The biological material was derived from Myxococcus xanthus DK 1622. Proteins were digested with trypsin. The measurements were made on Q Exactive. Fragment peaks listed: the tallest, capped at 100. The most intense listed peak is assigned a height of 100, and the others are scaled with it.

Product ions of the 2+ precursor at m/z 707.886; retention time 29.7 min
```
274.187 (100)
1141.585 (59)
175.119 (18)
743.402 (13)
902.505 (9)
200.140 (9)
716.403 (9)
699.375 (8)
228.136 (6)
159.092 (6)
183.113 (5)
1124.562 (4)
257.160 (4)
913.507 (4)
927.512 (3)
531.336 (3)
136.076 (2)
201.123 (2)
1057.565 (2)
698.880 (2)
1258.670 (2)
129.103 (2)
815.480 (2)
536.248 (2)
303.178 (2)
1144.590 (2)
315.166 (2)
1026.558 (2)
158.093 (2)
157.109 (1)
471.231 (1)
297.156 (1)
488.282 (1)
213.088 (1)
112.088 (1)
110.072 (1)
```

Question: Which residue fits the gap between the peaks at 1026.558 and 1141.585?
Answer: Delta = 115.027; match: aspartate (D) (residue mass 115.027).

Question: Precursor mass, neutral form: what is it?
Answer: 1413.757 Da, found by subtracting 1.00728 from the m/z and multiplying the difference by 2.

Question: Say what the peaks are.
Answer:
112.09	immonium R-NH3
157.11	y1-H2O
158.09	y1-NH3
175.12	y1
257.16	y2-NH3
274.19	y2
471.23	b4
488.28	y4
698.88	precursor-H2O 2+
699.38	precursor-NH3 2+
927.51	y8-NH3
1026.56	b9
1124.56	b10-NH3
1141.59	b10
1258.67	y11

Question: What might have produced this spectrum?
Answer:
1. RGQELLTEVDVR, very strong, 99%
Likely also present: LSASGSGIPDGVTVR (2+, m/z 708.38): b2 201.12, y7 743.40, y9 913.51, y11 1057.57, y12 1144.59